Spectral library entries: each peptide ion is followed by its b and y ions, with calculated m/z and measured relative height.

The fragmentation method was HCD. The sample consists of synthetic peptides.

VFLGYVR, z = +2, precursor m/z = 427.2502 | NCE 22
607.356(100) [y5]
247.144(41) [b2]
494.272(39) [y4]
754.425(18) [y6]
304.182(4) [y5++]
377.716(4) [y6++]
360.228(3) [b3]
437.251(3) [y3]
175.119(1) [y1]
274.187(1) [y2]
417.250(1) [b4]
580.313(1) [b5]

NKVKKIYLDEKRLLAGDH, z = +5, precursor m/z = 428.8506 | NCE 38
156.077(100) [y1]
399.162(24) [y4]
328.125(16) [y3]
271.104(13) [y2]
577.302(6) [y10++]
342.214(6) [b3]
243.145(6) [b2]
455.267(5) [y8++]
519.788(5) [y9++]
633.844(4) [y11++]
625.330(4) [y6]
391.219(3) [y7++]
512.246(3) [y5]
715.375(2) [y12++]
346.861(1) [y9+++]
200.085(1) [y4++]
1153.596(1) [y10]
909.526(1) [y8]
470.309(1) [b4]
781.432(1) [y7]
1038.569(1) [y9]
598.404(1) [b5]
437.779(1) [b7++]
299.705(1) [b5++]
303.847(1) [y8+++]

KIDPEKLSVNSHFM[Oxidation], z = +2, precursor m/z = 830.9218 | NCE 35
357.213(100) [b3]
313.122(46) [y2]
166.053(31) [y1]
837.356(27) [y7]
450.181(25) [y3]
652.819(25) [y11++]
674.865(22) [b12++]
1304.630(19) [y11]
950.440(18) [y8]
748.399(18) [b13++]
583.309(15) [b5]
651.255(14) [y5]
537.213(14) [y4]
242.186(11) [b2]
710.332(9) [y12++]
1211.663(8) [b11]
711.404(7) [b6]
824.488(7) [b7]
750.324(6) [y6]
1078.535(6) [y9]
539.771(6) [y9++]
1010.588(4) [b9]
1124.631(4) [b10]
1348.722(4) [b12]
1207.578(3) [y10]
911.520(3) [b8]
604.292(2) [y10++]
1419.657(2) [y12]
766.874(2) [y13++]

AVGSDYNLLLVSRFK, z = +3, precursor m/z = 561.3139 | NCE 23
756.414(100) [y13++]
171.113(24) [b2]
727.904(4) [y12++]
684.388(2) [y11++]
805.949(2) [y14++]
626.874(2) [y10++]
228.134(2) [b3]
749.467(1) [y6]
537.314(1) [y4]
636.383(1) [y5]
862.551(1) [y7]
294.181(1) [y2]
315.166(1) [b4]
545.343(1) [y9++]
147.113(1) [y1]
375.237(1) [y6++]
450.282(1) [y3]
430.193(1) [b5]
820.384(1) [b8]
431.779(1) [y7++]
318.695(1) [y5++]
707.299(1) [b7]
933.468(1) [b9]
488.321(1) [y8++]
1089.678(1) [y9]
269.161(1) [y4++]

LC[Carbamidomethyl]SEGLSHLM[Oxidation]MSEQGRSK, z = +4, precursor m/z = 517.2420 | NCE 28
598.282(100) [y16+++]
788.882(69) [y14++]
651.626(54) [y17+++]
274.122(32) [b2]
526.257(24) [y14+++]
703.829(24) [y12++]
853.403(19) [y15++]
461.724(16) [y8++]
575.326(12) [y5]
660.302(11) [b6]
660.313(11) [y11++]
147.113(9) [y1]
591.784(9) [y10++]
447.267(9) [y4]
791.401(8) [y7]
760.371(8) [y13++]
896.919(8) [y16++]
569.271(7) [y15+++]
922.441(6) [y8]
469.555(5) [y12+++]
535.242(2) [y9++]
572.760(2) [b10++]
396.204(2) [y7++]
640.618(2) [b17+++]
234.145(2) [y2]
361.154(2) [b3]
288.167(2) [y5++]
357.164(1) [y9+++]

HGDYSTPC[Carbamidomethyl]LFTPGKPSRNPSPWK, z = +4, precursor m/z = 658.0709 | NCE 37
1068.558(100) [y9]
675.867(95) [y12++]
661.258(52) [b6]
726.391(43) [y13++]
147.113(37) [y1]
473.178(32) [b4]
918.341(30) [b8]
1350.728(29) [y12]
430.245(26) [y3]
856.468(19) [y15++]
560.210(18) [b5]
936.483(15) [y16++]
1031.425(14) [b9]
534.783(14) [y9++]
195.088(12) [b2]
799.926(12) [y14++]

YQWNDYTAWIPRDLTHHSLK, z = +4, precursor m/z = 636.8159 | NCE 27
292.129(100) [b2]
787.434(84) [y13++]
837.957(81) [y14++]
751.915(74) [y12++]
602.333(63) [y10++]
977.003(45) [y16++]
919.489(38) [y15++]
1034.024(37) [y17++]
751.711(32) [y18+++]
658.875(32) [y11++]
147.113(23) [y1]
707.278(23) [b5]
501.612(18) [y12+++]
558.974(15) [y14+++]
478.208(13) [b3]
525.291(13) [y13+++]
733.345(10) [b17+++]
689.685(10) [y17+++]
418.243(9) [y7++]
484.288(7) [y4]
651.671(6) [y16+++]

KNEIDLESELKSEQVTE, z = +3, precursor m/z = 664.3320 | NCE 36
249.108(100) [y2]
148.060(79) [y1]
600.299(43) [b5]
1171.584(18) [b10]
713.383(17) [b6]
842.425(16) [b7]
1058.500(16) [b9]
485.272(12) [b4]
372.188(11) [b3]
243.140(7) [b4++]
243.145(7) [b2]
820.405(6) [y7]
929.457(6) [b8]
758.380(6) [b13++]
822.410(4) [b14++]
696.349(4) [y12++]
693.859(3) [b12++]
465.232(2) [b8++]
650.343(2) [b11++]

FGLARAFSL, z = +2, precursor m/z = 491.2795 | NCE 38
834.483(100) [y8]
664.378(56) [y6]
777.462(33) [y7]
132.102(26) [y1]
219.134(20) [y2]
205.097(19) [b2]
545.319(13) [b5]
593.341(11) [y5]
616.357(11) [b6]
763.425(8) [b7]
850.457(6) [b8]
318.181(4) [b3]
273.163(2) [b5++]
366.202(1) [y3]
389.218(1) [b4]

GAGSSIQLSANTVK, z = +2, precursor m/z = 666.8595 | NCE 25
860.484(100) [y8]
619.341(71) [y6]
732.425(66) [y7]
973.568(34) [y9]
1060.600(31) [y10]
532.309(18) [y5]
273.119(15) [b4]
473.235(14) [b6]
714.378(14) [b8]
601.294(12) [b7]
147.113(11) [y1]
461.272(11) [y4]
360.151(10) [b5]
602.830(9) [y12++]
347.229(7) [y3]
129.066(7) [b2]
1204.653(7) [y12]
186.087(6) [b3]
246.181(5) [y2]
1147.632(4) [y11]
801.410(4) [b9]
487.287(4) [y9++]
430.745(4) [y8++]
574.320(3) [y11++]
1186.606(2) [b13]
638.349(2) [y13++]
986.490(2) [b11]
1087.538(2) [b12]
530.803(1) [y10++]
872.447(1) [b10]

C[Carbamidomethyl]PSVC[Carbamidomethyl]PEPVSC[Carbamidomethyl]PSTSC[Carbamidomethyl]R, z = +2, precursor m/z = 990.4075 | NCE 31
1376.593(100) [y12]
1150.498(77) [y10]
345.123(44) [b3]
1536.624(44) [y13]
954.377(35) [y8]
707.314(33) [y6]
444.191(31) [b4]
258.091(30) [b2]
604.222(29) [b5]
867.345(12) [y7]
575.753(12) [y10++]
768.816(10) [y13++]
830.317(10) [b7]
1279.541(7) [y11]
422.182(4) [y3]
1635.692(3) [y14]
1053.445(3) [y9]
523.229(2) [y4]
688.800(2) [y12++]
1026.438(2) [b9]
175.119(2) [y1]
335.150(2) [y2]

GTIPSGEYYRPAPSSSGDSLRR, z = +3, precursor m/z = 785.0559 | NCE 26
1041.504(100) [y19++]
695.344(79) [b13++]
266.172(13) [y4++]
992.977(10) [y18++]
175.119(8) [y1]
949.461(5) [y17++]
1090.024(4) [b21++]
531.336(3) [y4]
615.315(3) [y12++]
856.429(3) [y15++]
159.076(2) [b2]
1098.046(2) [y20++]
774.898(2) [y14++]
1124.537(2) [b10]
1822.824(1) [b18]
790.417(1) [y7]
272.160(1) [b3]
1909.856(1) [b19]
323.685(1) [y5++]

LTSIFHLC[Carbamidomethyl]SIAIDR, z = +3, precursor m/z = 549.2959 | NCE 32
716.374(100) [y12++]
947.498(83) [y8]
834.414(76) [y7]
542.782(75) [y9++]
766.898(67) [y13++]
616.316(53) [y10++]
1084.557(38) [y9]
474.267(35) [y4]
215.139(31) [b2]
175.119(27) [y1]
674.383(24) [y6]
1231.625(18) [y10]
672.858(15) [y11++]
403.230(10) [y3]
290.146(8) [y2]
699.382(7) [b6]
587.351(6) [y5]
302.171(5) [b3]
736.384(2) [b13++]
1059.529(1) [b9]

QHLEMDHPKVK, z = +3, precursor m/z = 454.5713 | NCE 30
471.329(100) [y4]
147.113(32) [y1]
548.795(30) [y9++]
304.698(25) [y5++]
246.181(23) [y2]
492.253(20) [y8++]
236.168(16) [y4++]
854.455(14) [y7]
608.301(14) [b10++]
427.731(13) [y7++]
374.276(10) [y3]
723.415(8) [y6]
608.388(7) [y5]
983.498(7) [y8]
266.125(7) [b2]
379.209(2) [b3]